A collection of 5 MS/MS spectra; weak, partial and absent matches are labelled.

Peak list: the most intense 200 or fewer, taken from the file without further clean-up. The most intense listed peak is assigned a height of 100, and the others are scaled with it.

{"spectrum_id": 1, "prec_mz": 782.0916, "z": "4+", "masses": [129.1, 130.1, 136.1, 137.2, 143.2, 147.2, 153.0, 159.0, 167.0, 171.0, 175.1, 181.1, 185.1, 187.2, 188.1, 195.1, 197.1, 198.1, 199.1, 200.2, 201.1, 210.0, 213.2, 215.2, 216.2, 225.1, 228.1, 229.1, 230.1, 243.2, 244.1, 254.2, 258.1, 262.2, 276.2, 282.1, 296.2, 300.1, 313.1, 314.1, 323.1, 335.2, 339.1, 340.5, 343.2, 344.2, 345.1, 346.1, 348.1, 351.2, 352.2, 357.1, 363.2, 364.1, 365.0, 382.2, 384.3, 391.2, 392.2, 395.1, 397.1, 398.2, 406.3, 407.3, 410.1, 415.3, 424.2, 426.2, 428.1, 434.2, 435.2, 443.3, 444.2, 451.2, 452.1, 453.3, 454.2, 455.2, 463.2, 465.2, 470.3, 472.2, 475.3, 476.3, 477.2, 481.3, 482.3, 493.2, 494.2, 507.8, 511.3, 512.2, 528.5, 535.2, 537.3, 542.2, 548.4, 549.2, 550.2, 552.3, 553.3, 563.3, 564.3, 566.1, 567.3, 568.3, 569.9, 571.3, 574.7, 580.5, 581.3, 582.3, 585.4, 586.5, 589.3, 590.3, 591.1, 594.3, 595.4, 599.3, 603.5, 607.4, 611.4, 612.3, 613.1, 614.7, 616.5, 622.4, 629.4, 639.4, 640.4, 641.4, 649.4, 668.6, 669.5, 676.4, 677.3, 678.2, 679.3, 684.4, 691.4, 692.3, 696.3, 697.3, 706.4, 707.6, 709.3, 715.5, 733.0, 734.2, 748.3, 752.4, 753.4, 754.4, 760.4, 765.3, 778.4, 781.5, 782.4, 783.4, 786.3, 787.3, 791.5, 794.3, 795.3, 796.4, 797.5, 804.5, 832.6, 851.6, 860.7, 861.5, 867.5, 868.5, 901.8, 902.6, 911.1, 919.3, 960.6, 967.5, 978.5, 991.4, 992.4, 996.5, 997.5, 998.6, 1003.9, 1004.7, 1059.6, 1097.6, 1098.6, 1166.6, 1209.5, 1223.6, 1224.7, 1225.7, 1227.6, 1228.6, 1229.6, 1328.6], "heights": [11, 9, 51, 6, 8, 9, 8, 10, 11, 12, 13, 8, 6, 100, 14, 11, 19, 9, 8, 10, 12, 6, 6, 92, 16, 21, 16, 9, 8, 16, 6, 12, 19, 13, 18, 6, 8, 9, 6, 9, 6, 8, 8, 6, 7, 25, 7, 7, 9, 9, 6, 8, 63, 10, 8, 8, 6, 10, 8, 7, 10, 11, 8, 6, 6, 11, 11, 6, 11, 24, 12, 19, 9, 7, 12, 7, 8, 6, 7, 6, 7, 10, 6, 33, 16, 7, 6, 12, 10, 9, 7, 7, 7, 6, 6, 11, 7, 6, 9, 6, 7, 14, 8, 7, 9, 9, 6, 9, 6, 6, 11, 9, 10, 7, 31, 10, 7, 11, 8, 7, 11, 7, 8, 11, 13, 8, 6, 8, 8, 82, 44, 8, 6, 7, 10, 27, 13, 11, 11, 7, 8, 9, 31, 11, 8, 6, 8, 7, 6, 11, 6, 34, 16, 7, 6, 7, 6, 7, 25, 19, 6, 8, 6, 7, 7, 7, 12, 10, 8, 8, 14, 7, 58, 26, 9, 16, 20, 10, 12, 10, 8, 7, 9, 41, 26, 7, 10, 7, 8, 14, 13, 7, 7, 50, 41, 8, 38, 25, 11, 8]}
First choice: TLEVVS(ph)PSQSVTGSAGHT(ph)PYYQSPTDEK
Confidence: unlikely
Competing matches: TLEVVS(ph)PSQSVTGS(ph)AGHTPYYQSPTDEK - unlikely; TLEVVSPS(ph)QSVTGSAGHT(ph)PYYQSPTDEK - unlikely; TLEVVSPS(ph)QSVTGS(ph)AGHTPYYQSPTDEK - unlikely
Annotation (top candidate):
y1	147.2
y2	276.2
y3	391.2
y5	589.3
y6	676.4
y7	804.5
y8	967.5
y10	1227.6
b2	215.2
b3	344.2
b4	443.3
b6	709.3
y1-H2O	129.1
y5-H2O	571.3
y7-H2O	786.3
y7-NH3	787.3
b2-H2O	197.1
b6-H3PO4	611.4
a2	187.2
immonium Y	136.1
y5 iso1	590.3
y6 iso1	677.3
y10 iso1	1228.6

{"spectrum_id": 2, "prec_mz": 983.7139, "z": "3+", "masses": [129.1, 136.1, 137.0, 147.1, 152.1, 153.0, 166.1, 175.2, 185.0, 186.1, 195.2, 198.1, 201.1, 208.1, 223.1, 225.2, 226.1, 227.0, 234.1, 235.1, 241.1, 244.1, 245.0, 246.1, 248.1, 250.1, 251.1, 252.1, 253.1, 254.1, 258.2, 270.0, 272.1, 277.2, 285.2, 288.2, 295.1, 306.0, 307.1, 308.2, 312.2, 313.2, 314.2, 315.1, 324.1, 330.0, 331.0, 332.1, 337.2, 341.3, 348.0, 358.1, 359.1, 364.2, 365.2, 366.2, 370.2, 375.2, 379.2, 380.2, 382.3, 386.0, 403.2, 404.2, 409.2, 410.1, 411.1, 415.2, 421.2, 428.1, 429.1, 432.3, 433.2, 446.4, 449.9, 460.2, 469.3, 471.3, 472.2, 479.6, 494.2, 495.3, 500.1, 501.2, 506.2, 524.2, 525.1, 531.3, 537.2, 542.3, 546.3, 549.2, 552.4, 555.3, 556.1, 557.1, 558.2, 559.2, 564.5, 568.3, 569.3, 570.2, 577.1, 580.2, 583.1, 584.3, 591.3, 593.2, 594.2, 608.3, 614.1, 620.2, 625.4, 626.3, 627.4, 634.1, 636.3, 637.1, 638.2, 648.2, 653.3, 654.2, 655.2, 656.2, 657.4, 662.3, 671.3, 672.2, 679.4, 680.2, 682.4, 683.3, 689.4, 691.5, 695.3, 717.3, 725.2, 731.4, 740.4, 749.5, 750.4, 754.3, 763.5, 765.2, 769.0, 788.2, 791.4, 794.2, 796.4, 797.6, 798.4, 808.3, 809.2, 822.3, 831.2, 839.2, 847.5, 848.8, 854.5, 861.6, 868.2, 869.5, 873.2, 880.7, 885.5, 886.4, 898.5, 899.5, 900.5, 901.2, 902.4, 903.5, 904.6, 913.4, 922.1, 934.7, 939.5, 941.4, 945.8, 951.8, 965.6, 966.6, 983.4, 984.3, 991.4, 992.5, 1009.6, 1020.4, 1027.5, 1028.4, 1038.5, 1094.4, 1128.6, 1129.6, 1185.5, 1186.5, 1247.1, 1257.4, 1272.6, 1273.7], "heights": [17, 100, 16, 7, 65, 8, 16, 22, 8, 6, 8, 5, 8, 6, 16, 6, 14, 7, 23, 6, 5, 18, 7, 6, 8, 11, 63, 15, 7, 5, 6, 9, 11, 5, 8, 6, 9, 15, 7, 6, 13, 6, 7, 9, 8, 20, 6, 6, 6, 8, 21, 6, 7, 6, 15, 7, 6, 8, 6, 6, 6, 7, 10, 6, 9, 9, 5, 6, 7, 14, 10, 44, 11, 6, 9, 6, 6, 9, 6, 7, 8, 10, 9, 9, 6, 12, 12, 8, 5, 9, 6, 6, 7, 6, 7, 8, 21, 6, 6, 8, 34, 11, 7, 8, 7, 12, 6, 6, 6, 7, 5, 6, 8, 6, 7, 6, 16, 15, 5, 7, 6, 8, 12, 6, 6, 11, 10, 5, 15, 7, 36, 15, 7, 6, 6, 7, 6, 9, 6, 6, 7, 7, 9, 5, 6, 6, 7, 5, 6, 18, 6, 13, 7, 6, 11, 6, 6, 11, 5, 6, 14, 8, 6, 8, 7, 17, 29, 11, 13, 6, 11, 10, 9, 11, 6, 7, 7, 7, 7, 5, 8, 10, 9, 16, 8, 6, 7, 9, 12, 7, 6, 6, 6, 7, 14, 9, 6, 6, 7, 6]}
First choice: LHNENAEMDSDS(ph)SS(ph)SGTETDLHGSLR
Confidence: unlikely
Competing matches: LHNENAEMDS(ph)DSSS(ph)SGTETDLHGSLR - unlikely; LHNENAEMDSDSS(ph)S(ph)SGTETDLHGSLR - unlikely; LHNENAEMDSDS(ph)S(ph)SSGTETDLHGSLR - unlikely
Annotation (top candidate):
y1	175.2
y2	288.2
y3	375.2
y4	432.3
y5	569.3
y5++	285.2
y6	682.4
y7	797.6
y8	898.5
y8++	449.9
y9	1027.5
y10	1128.6
y11	1185.5
y12	1272.6
b2	251.1
b3	365.2
b4	494.2
b5	608.3
b6	679.4
b7	808.3
b6-NH3	662.3
a2	223.1
a3	337.2
y18+++ or y13-H3PO4++	671.3
y4 iso1	433.2
y5 iso1	570.2
b6 iso1	680.2
y6 iso1	683.3
b7 iso1	809.2
y8 iso1	899.5
y11 iso1	1186.5
y12 iso1	1273.7

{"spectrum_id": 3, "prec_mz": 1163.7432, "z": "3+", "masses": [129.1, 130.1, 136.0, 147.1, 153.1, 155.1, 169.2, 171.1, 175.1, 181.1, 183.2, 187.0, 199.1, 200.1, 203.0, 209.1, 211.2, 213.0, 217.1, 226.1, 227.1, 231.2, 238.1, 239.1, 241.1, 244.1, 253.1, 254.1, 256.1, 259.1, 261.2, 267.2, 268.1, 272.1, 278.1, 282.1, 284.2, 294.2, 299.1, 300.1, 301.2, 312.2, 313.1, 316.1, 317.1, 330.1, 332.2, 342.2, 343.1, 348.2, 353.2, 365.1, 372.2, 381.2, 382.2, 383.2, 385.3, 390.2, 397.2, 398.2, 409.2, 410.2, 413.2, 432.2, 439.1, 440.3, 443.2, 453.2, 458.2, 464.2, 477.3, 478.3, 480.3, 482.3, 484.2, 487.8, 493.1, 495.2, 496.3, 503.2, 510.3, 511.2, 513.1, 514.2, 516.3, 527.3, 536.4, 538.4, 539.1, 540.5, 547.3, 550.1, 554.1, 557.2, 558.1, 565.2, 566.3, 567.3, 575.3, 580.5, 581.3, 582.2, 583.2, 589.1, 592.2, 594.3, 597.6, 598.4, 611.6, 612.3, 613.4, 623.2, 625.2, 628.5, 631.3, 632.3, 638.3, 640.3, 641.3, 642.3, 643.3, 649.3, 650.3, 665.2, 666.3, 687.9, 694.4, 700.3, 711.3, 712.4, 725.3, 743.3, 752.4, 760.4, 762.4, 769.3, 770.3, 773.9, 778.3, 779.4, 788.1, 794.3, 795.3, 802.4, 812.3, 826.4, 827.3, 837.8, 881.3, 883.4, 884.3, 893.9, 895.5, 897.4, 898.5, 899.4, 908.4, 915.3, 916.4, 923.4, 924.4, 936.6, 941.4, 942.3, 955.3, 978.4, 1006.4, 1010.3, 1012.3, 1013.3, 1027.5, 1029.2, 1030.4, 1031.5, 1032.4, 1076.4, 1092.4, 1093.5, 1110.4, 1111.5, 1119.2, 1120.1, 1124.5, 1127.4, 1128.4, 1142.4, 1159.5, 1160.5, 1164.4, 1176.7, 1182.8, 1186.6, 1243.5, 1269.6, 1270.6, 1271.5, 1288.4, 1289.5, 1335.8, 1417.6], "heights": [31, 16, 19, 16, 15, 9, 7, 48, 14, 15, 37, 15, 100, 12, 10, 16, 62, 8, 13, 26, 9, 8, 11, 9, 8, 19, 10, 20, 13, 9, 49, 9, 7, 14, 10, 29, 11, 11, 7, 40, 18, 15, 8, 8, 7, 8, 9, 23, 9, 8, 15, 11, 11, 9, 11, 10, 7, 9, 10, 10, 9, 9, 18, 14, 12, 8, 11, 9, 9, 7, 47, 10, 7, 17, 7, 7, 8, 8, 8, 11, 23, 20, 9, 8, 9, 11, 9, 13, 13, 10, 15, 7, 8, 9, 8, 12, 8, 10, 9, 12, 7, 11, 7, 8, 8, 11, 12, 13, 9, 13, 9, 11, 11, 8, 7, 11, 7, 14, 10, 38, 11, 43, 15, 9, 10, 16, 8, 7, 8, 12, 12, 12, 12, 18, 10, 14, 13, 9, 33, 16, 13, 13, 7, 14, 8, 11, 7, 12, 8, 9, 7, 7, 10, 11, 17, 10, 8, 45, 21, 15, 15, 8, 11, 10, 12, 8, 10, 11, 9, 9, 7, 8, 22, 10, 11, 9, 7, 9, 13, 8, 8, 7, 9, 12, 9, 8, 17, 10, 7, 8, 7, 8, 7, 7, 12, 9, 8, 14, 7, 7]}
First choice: TPTPLMANDS(ph)T(ph)ET(ph)SEAGEEEEDHEGDSENK
Confidence: unlikely
Competing matches: TPTPLMANDS(ph)TET(ph)S(ph)EAGEEEEDHEGDSENK - unlikely; TPTPLMANDS(ph)T(ph)ETS(ph)EAGEEEEDHEGDSENK - unlikely; TPTPLMANDST(ph)ET(ph)S(ph)EAGEEEEDHEGDSENK - unlikely
Annotation (top candidate):
y1	147.1
y2	261.2
y3	390.2
y4	477.3
y5	592.2
y6	649.3
y7	778.3
y8	915.3
y9	1030.4
y10	1159.5
y12	1417.6
b2	199.1
b3	300.1
b4	397.2
b5	510.3
b7	712.4
b8	826.4
b9	941.4
b11	1289.5
b15++	908.4
y1-H2O	129.1
y2-NH3	244.1
y3-H2O	372.2
y5-NH3	575.3
y6-H2O	631.3
y6-NH3	632.3
y8-H2O	897.4
y18-H2O++	1027.5
b2-H2O	181.1
b3-H2O	282.1
b7-H2O	694.4
a2	171.1
a3	272.1
b17-H3PO4++ or b9-H2O	923.4
y4 iso1	478.3
y6 iso1	650.3
y7 iso1	779.4
b8 iso1	827.3
y8 iso1	916.4
y9 iso1	1031.5
y10 iso1	1160.5

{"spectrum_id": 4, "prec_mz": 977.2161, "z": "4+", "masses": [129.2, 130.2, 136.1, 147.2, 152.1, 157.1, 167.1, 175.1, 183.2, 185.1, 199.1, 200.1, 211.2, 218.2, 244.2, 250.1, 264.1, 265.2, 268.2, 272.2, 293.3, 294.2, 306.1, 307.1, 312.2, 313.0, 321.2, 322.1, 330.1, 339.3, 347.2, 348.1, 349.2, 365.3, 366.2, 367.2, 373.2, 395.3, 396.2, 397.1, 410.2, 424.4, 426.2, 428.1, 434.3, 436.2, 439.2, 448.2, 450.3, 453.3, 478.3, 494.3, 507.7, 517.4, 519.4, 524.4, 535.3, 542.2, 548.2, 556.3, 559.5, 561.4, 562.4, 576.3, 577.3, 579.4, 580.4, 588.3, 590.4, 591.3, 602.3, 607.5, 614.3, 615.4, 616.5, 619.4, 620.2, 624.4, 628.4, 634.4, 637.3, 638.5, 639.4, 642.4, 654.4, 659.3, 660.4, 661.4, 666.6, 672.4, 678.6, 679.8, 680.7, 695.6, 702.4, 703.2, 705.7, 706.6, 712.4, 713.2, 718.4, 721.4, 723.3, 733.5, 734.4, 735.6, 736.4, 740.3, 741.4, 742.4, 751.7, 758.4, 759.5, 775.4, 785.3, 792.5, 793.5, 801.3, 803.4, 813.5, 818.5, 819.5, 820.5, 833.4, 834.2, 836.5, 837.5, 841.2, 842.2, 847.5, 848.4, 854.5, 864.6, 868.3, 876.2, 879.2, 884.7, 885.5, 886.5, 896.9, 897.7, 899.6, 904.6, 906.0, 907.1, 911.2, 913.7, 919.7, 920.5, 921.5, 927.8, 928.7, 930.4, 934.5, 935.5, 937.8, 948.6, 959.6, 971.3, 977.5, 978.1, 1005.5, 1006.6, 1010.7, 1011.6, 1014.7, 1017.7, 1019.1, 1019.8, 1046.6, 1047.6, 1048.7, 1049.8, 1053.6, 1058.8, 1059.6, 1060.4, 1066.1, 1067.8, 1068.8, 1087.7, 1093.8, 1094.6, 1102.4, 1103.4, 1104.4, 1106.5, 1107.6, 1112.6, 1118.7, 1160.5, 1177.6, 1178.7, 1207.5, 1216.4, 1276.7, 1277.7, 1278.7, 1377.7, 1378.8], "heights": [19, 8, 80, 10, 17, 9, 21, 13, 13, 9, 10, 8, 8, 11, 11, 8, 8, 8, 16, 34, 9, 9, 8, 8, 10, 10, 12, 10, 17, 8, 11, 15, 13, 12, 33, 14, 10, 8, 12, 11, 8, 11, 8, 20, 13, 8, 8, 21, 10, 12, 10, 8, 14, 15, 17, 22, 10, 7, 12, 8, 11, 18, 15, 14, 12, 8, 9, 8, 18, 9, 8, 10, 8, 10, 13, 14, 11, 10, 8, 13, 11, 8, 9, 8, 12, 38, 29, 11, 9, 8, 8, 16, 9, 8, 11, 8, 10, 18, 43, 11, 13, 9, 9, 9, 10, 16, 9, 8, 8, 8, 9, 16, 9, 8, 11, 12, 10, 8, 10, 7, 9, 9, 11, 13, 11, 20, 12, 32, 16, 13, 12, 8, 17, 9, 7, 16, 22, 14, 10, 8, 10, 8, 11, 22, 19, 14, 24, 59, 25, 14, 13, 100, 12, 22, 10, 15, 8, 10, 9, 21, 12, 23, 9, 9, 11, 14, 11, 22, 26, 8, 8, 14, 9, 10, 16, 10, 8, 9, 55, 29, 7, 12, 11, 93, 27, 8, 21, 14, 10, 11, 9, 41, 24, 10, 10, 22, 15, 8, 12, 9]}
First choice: unidentified

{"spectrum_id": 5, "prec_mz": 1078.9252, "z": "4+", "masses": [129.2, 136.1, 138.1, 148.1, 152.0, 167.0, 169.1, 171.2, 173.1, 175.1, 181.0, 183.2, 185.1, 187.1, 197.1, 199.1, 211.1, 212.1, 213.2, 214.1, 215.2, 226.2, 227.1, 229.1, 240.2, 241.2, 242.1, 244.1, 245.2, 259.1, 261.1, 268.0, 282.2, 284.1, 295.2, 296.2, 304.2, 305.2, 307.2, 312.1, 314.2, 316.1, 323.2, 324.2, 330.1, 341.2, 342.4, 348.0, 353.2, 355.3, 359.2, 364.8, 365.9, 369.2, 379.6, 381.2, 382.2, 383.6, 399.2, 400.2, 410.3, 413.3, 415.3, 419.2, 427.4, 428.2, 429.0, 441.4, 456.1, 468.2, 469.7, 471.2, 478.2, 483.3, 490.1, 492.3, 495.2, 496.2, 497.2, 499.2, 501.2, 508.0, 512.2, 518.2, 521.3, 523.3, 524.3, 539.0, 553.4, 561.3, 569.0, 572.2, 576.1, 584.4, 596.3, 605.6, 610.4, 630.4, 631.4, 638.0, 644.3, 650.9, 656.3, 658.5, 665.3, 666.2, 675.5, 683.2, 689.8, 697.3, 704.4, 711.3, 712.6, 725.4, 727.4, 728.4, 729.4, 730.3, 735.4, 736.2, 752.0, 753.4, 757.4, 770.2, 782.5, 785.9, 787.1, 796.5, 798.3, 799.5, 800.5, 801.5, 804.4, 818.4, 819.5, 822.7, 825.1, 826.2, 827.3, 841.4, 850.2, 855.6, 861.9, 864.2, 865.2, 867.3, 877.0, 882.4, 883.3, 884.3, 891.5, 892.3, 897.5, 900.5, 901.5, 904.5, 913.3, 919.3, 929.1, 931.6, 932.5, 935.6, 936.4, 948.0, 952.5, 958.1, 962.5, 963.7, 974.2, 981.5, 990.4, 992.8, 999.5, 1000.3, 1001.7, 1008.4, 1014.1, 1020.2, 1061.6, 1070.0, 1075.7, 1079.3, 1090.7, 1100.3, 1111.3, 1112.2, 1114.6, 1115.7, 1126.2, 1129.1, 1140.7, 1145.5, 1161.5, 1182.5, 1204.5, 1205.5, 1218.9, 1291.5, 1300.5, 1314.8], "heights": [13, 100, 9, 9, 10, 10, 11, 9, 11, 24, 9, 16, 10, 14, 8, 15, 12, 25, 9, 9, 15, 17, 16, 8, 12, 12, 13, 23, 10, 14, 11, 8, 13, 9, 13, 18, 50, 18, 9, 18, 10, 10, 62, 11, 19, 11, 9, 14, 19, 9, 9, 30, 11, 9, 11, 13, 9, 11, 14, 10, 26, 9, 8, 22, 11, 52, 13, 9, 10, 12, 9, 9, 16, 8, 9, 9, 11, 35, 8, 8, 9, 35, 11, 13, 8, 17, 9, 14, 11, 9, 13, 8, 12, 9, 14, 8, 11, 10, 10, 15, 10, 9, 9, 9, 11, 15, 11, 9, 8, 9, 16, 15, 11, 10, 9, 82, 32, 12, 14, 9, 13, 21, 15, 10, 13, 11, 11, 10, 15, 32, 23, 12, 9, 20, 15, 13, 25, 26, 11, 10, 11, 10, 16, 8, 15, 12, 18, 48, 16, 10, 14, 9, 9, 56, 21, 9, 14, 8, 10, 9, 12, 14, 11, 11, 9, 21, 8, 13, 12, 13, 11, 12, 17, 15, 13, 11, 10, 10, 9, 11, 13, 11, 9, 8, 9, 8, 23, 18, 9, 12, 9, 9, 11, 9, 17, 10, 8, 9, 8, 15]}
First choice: none found

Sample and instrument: Sample from Mus musculus. The mass spectrometer used for acquisition was Orbitrap Fusion Lumos. Fragment tolerance: 0.5 m/z.